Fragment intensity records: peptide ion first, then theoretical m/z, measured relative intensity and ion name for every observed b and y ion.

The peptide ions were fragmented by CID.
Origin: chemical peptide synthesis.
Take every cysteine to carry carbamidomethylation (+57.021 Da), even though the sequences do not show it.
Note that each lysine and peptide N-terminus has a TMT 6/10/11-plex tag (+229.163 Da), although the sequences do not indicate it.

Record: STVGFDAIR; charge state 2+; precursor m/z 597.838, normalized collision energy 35
1020.556 / 17 <b_8>
907.472 / 31 <b_7>
878.473 / 10 <y_8>
836.435 / 100 <b_6>
777.425 / 6 <y_7>
721.408 / 7 <b_5>
678.357 / 10 <y_6>
621.336 / 1 <y_5>
574.340 / 10 <b_4>
517.318 / 13 <b_3>
474.267 / 3 <y_4>
418.250 / 9 <b_2>
359.240 / 74 <y_3>
317.202 / 7 <b_1>
288.203 / 1 <y_2>
175.119 / 8 <y_1>

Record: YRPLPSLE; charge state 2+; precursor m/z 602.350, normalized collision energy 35
1056.640 / 7 <b_7>
943.556 / 22 <b_6>
811.467 / 10 <y_7>
759.471 / 34 <b_4>
655.366 / 10 <y_6>
558.313 / 7 <y_5>
549.335 / 27 <b_2>
528.824 / 85 <b_7++>
472.282 / 100 <b_6++>
445.229 / 51 <y_4>
428.766 / 22 <b_5++>
406.237 / 7 <y_7++>
393.234 / 7 <b_1>
380.239 / 20 <b_4++>
348.177 / 2 <y_3>
261.145 / 17 <y_2>

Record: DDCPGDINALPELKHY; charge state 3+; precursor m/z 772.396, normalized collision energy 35
1313.741 / 2 <y_9>
1300.604 / 19 <b_10>
1199.699 / 2 <y_8>
1187.520 / 14 <b_9>
1128.661 / 6 <y_7>
1116.483 / 2 <b_8>
1015.577 / 100 <y_6>
1002.440 / 9 <b_7>
999.024 / 31 <b_14++>
985.996 / 2 <y_15++>
928.482 / 9 <y_14++>
918.525 / 4 <y_5>
889.356 / 41 <b_6>
848.467 / 2 <y_13++>
789.482 / 4 <y_4>
717.307 / 4 <b_4>
713.916 / 16 <y_10++>
676.398 / 9 <y_3>
657.374 / 4 <y_9++>
620.255 / 21 <b_3>
600.353 / 4 <y_8++>
564.834 / 7 <y_7++>
508.292 / 42 <y_6++>
460.224 / 10 <b_2>
459.766 / 1 <y_5++>
395.245 / 4 <y_4++>
345.197 / 2 <b_1>
319.140 / 5 <y_2>

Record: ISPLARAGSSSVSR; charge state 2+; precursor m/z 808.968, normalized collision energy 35
1442.816 / 85 <b_13>
1355.784 / 12 <b_12>
1274.681 / 15 <y_13>
1256.716 / 12 <b_11>
1187.649 / 18 <y_12>
1169.684 / 12 <b_10>
1090.596 / 6 <y_11>
1082.652 / 9 <b_9>
995.620 / 9 <b_8>
977.512 / 6 <y_10>
938.598 / 9 <b_7>
906.475 / 9 <y_9>
867.561 / 29 <b_6>
750.374 / 71 <y_8>
721.912 / 100 <b_13++>
711.460 / 24 <b_5>
679.337 / 24 <y_7>
678.396 / 38 <b_12++>
640.423 / 21 <b_4>
637.844 / 35 <y_13++>
628.862 / 35 <b_11++>
622.315 / 12 <y_6>
594.328 / 38 <y_12++>
545.802 / 18 <y_11++>
541.830 / 6 <b_9++>
535.283 / 12 <y_5>
527.339 / 9 <b_3>
489.260 / 6 <y_10++>
469.803 / 6 <b_7++>
448.251 / 9 <y_4>
430.286 / 47 <b_2>
361.219 / 6 <y_3>
343.254 / 38 <b_1>

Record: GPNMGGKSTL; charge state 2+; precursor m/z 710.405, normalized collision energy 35
1133.619 / 50 <y_9>
1100.629 / 1 <b_7>
1036.566 / 10 <y_8>
922.523 / 30 <y_7>
791.482 / 73 <y_6>
743.371 / 8 <b_6>
734.461 / 20 <y_5>
686.349 / 25 <b_5>
677.440 / 24 <y_4>
644.858 / 100 <b_9++>
629.328 / 38 <b_4>
594.334 / 69 <b_8++>
567.313 / 21 <y_9++>
550.818 / 64 <b_7++>
498.287 / 28 <b_3>
461.765 / 1 <y_7++>
384.244 / 2 <b_2>
367.734 / 1 <y_5++>
287.192 / 27 <b_1>

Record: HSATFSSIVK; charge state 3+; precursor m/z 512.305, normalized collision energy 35
947.478 / 1 <b_7>
860.446 / 1 <b_6>
773.414 / 2 <b_5>
762.492 / 2 <y_5>
675.460 / 5 <y_4>
626.346 / 3 <b_4>
588.428 / 9 <y_3>
580.319 / 51 <b_9++>
541.326 / 1 <y_8++>
530.785 / 47 <b_8++>
525.298 / 2 <b_3>
505.808 / 3 <y_7++>
475.344 / 100 <y_2>
474.243 / 22 <b_7++>
455.284 / 3 <y_6++>
430.727 / 8 <b_6++>
387.211 / 5 <b_5++>
376.276 / 34 <y_1>
338.234 / 1 <y_4++>